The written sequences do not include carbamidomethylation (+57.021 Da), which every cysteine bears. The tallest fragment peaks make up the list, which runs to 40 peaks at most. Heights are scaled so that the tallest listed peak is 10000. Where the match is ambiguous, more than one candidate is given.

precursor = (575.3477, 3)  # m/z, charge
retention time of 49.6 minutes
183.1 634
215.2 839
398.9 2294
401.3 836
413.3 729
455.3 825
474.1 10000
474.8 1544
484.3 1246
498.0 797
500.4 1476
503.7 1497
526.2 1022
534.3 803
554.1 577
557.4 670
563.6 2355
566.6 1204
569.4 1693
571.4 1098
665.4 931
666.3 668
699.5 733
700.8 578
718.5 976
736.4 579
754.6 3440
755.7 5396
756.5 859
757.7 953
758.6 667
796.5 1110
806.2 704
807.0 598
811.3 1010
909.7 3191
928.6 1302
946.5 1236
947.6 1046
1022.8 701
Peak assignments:
215.2,b2
398.9,y7(2+)
401.3,y3
455.3,y8(2+)
500.4,y4
534.3,a5
569.4,precursor-H2O(3+)
571.4,y5
699.5,y6
718.5,b6
755.7,y13(2+)
796.5,y7
806.2,y14(2+)
909.7,y8
928.6,b8
Peptide candidates:
1. LTSM[Oxidation]LRPLPQAVLLR [high]
PTMs: oxidation on M4 | Elemental formula: C77H138N22O20S | Monoisotopic mass: 1723.0178 Da | Precursor error: +2.0 ppm | Share of listed intensity explained: 40% | Cleavages seen: 9 of 14 | Measured neutral mass: 1723.021 Da | Stretches of unproven order: S3-R6, L13-R15

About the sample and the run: The sample under study is from Cutibacterium granulosum DSM 20700. Enzyme used for proteolysis: trypsin. Instrument: Orbitrap Fusion Lumos, CID. The fragment scans are low resolution (about ±0.5 m/z).